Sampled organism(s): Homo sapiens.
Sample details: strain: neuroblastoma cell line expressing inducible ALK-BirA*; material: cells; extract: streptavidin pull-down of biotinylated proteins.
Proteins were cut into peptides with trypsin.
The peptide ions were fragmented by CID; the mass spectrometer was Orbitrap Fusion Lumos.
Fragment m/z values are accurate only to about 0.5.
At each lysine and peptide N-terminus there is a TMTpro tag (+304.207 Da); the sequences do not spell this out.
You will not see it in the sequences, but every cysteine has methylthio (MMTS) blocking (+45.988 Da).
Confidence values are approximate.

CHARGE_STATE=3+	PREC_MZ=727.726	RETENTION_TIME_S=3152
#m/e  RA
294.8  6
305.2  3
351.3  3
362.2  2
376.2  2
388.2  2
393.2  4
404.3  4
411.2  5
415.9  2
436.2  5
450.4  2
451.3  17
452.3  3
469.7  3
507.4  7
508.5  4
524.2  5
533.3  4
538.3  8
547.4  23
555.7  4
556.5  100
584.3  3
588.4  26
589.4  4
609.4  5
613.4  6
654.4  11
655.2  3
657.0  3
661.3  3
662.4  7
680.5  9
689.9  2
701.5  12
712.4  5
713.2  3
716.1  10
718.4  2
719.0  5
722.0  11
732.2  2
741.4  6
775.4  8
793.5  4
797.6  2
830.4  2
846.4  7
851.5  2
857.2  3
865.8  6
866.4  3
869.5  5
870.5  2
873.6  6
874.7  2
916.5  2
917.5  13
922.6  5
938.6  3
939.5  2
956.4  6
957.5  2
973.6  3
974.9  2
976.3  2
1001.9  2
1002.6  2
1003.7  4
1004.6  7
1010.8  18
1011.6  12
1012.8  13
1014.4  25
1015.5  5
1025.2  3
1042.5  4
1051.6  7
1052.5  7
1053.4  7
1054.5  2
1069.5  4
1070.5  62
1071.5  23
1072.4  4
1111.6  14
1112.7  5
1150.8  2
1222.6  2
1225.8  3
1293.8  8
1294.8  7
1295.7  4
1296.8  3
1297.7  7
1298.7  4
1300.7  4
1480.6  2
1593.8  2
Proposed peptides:
1. MAFSQSNPPSELHK [very high]
Modifications: only the fixed ones
Chemical formula: C84[13C]14H155N21[15N]4O28S
Monoisotopic mass: 2180.1545 Da
Share of listed intensity explained: 58%
Cleavages seen: 12 of 13
Protein match: ALK tyrosine kinase receptor (ALK, Q9UM73)
Location: 1478-1491
Protein's organism: Homo sapiens
Peptide ends: one end was not made by the enzyme
Order not shown by the fragments: S10-E11
Peak assignments:
451.3	y1
588.4	y2
701.5	y3
917.5	y5
1014.4	y6
1111.6	y7
556.5	y7^2
1225.8	y8
613.4	y8^2
657.0	y9^2
873.6	y13^2
436.2	b1
507.4	b2
654.4	b3
741.4	b4
869.5	b5
956.4	b6
1070.5	b7
584.3	b8^2
1480.6	b11
1593.8	b12
547.4	y7-H2O^2
938.6	b6-H2O
722.0	precursor-H2O^3
452.3	y1 13C
589.4	y2 13C
655.2	b3 13C
870.5	b5 13C
957.5	b6 13C
1015.5	y6 13C
1071.5	b7 13C
1112.7	y7 13C